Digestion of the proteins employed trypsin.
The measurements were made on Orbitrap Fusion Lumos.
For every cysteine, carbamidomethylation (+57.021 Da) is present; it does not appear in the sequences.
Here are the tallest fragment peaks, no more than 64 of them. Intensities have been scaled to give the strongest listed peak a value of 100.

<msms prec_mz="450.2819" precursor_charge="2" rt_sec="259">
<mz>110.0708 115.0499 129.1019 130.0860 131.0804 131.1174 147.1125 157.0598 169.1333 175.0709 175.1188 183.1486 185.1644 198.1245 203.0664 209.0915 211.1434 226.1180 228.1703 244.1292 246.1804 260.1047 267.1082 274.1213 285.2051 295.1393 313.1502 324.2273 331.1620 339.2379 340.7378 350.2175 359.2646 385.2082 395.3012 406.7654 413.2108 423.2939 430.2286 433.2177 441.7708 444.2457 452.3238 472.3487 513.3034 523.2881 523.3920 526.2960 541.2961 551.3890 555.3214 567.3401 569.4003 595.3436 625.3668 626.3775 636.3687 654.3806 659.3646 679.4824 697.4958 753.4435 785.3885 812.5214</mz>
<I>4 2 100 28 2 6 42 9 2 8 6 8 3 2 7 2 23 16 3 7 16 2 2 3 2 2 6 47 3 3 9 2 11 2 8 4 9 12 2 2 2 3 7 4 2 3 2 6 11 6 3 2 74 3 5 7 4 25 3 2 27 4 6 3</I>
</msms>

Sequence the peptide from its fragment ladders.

The neutral mass calculated from the precursor m/z 450.2819 and charge 2+ is 898.549 Da.

y series, C-terminal end first, starting from the mass of water plus a proton (19.018):
y1 147.1125: +128.0947 = K
y2 246.1804: +99.0679 = V
y3 359.2646: +113.0842 = L/I
y4 472.3487: +113.0841 = L/I
y5 569.4003: +97.0516 = P
y6 697.4958: +128.0955 = K
y7 812.5214: +115.0256 = D
The whole peptide (MH+) lies 87.04 above the last y ion, matching S

Series: b; read from: N-terminus; start: a proton (1.007):
b2 203.0664: +202.0591 = a gap consistent with A + M, or D + S
b3 331.1620: +128.0956 = K
b5 541.2961: +210.1341 = a gap consistent with L/I + P
b6 654.3806: +113.0845 = L/I
b7 753.4435: +99.0629 = V
Remainder from the last b ion to MH+ minus water: 128.10 = K

Matched to SDKPLLVK, 898.549 Da calc. The ladders do not distinguish L from I.

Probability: 99%
Ion assignments: 129.1019 y(1)-H2O+; 130.0860 y(1)-NH3+; 147.1125 y(1)+; 175.0709 a(2)+; 183.1486 int PL-CO; 203.0664 b(2)+; 211.1434 int PL; 228.1703 y(2)-H2O+; 244.1292 int DK; 246.1804 y(2)+; 285.2051 y(5)++; 313.1502 b(3)-H2O+; 324.2273 int PLL; 331.1620 b(3)+; 339.2379 int KPL; 340.7378 y(6)-NH3++; 359.2646 y(3)+; 406.7654 y(7)++; 423.2939 int PLLV; 441.7708 precursor-NH3++; 452.3238 int KPLL; 472.3487 y(4)+; 513.3034 a(5)+; 523.2881 b(5)-H2O+; 541.2961 b(5)+; 569.4003 y(5)+; 636.3687 b(6)-H2O+; 654.3806 b(6)+; 697.4958 y(6)+; 753.4435 b(7)+; 812.5214 y(7)+